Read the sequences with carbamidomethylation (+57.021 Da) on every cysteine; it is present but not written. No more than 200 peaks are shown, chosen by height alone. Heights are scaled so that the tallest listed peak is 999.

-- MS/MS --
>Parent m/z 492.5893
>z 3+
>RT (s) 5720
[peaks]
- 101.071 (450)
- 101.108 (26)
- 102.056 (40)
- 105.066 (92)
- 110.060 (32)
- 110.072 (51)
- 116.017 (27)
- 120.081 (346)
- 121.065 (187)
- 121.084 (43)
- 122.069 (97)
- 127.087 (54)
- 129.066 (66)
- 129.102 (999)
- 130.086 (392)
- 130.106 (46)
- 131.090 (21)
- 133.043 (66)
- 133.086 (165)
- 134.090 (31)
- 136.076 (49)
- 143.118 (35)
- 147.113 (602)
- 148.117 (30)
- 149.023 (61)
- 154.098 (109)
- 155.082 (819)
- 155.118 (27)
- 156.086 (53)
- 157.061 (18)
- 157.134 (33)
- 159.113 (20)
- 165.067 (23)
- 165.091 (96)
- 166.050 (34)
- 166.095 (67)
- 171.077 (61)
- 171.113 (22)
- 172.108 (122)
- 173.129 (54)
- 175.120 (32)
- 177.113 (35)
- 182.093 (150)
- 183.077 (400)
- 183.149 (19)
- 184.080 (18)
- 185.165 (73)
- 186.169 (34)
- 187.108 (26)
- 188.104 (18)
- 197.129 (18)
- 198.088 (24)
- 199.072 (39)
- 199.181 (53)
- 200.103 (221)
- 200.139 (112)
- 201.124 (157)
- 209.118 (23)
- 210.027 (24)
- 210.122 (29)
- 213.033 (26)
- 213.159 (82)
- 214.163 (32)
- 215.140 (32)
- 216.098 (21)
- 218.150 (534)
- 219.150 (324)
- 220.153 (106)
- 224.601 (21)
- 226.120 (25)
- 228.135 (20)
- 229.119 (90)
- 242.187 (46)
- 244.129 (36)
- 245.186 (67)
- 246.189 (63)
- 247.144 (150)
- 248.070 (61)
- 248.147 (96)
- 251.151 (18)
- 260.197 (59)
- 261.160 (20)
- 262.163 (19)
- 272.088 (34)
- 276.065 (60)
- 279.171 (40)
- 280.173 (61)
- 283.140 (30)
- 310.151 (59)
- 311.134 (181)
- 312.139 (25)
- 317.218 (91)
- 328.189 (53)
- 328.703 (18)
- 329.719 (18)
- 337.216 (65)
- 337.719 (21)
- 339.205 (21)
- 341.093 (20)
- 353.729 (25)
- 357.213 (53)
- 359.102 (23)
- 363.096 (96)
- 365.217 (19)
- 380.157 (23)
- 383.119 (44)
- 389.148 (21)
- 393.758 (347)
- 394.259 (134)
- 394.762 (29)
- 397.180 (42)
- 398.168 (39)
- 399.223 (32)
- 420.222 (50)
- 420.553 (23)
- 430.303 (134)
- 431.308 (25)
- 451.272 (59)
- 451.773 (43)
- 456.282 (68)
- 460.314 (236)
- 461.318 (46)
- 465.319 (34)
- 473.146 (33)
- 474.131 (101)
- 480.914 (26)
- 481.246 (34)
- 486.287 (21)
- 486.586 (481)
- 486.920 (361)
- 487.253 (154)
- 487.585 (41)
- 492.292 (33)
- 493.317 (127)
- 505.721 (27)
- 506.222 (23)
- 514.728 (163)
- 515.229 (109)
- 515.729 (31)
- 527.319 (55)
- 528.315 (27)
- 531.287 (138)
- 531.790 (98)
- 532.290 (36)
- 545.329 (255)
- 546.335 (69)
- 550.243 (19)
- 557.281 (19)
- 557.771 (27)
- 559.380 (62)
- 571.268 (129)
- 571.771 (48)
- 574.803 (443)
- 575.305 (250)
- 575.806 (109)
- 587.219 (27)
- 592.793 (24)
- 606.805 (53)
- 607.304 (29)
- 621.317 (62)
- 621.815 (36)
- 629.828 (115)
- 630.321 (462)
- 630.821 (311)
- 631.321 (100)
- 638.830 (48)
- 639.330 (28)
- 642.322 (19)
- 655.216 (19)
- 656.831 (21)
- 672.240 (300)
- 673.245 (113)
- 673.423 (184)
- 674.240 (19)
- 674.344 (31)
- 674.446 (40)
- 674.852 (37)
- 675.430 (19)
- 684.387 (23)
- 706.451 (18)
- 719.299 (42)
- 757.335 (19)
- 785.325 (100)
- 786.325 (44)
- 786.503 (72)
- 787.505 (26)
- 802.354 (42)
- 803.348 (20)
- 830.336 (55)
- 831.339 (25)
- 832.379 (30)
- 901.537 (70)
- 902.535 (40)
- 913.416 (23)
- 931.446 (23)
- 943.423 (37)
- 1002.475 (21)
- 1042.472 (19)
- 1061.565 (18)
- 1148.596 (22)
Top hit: QAQSCDLKDLVAK
Est. probability: 99%
Also possible: none in contention
Modifications: only the fixed ones; Monoisotopic mass: 1474.7450 Da; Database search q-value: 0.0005; Observed mass: 1474.746 Da
Interpreted peaks: 129.102 y1-H2O, 147.113 y1, 218.150 y2, 486.586 precursor-H2O 3+, 630.321 y11-NH3 2+, 101.071 a1, 574.803 y10 2+, 183.077 b2-NH3, 130.086 y1-NH3, 486.920 precursor-H2O 3+ isotope, 393.758 y7 2+, 630.821 y11-NH3 2+ isotope, 672.240 b6-H2O, 545.329 y5, 575.305 y10 2+ isotope, 200.103 b2, 673.423 y6, 311.134 b3-NH3, 514.728 b9-H2O 2+, 201.124 y2-NH3, 487.253 precursor-H2O 3+ 2nd isotope, 182.093 b2-H2O, 531.287 y9 2+, 430.303 y4, 394.259 y7 2+ isotope, 571.268 b10-H2O 2+, 172.108 a2, 629.828 y11-H2O 2+, 673.245 b6-H2O isotope, 200.139 y2-H2O, 575.806 y10 2+ 2nd isotope, 515.229 b9-H2O 2+ isotope, 785.325 b7-H2O, 631.321 y11-NH3 2+ 2nd isotope, 531.790 y9 2+ isotope, 363.096 internal-SCD, 317.218 y3, 229.119 internal-DL, 213.159 internal-LV, 185.165 internal-LV-CO, 786.503 y7, 901.537 y8, 546.335 y5 isotope, 456.282 internal-KDLV, 133.043 immonium C(cam), 337.216 y6 2+, 248.070 internal-SC, 276.065 internal-CD, 310.151 b3-H2O, 451.272 y8 2+, 527.319 y5-H2O, 357.213 internal-DLK, 328.189 internal-DLV, 571.771 b10-H2O 2+ isotope, 638.830 y11 2+, 130.106 y1-H2O isotope, 242.187 internal-LK, 786.325 b7-H2O isotope, 451.773 y8 2+ isotope, 397.180 b4-H2O, 487.585 precursor-H2O 3+ 3rd isotope, 902.535 y8 isotope, 398.168 b4-NH3, 674.852 y12 2+ isotope, 244.129 internal-KD, 532.290 y9 2+ 2nd isotope, 143.118 internal-VA-CO, 399.223 internal-DLVA, 515.729 b9-H2O 2+ 2nd isotope, 674.344 y12 2+, 148.117 y1 isotope, 394.762 y7 2+ 2nd isotope, 639.330 y11 2+ isotope, 101.108 immonium K, 787.505 y7 isotope, 431.308 y4 isotope, 312.139 b3-NH3 isotope, 198.088 internal-QS-H2O, 913.416 b8-H2O, 171.113 internal-VA, 1148.596 y10, 131.090 y1-NH3 isotope, 216.098 internal-QS, 389.148 internal-CDL, 337.719 y6 2+ isotope, 159.113 y3 2+, 328.703 y6-NH3 2+, 188.104 internal-QS-CO, 184.080 b2-NH3 isotope, 1061.565 y9

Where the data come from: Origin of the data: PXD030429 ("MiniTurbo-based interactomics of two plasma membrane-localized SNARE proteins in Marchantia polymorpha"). This sample is of Marchantia polymorpha origin. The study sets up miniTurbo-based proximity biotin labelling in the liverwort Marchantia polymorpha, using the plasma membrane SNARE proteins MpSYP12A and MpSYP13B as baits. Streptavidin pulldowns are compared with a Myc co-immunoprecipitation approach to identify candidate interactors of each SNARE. The digestion used trypsin. MS instrument: Q Exactive | fragmentation: HCD.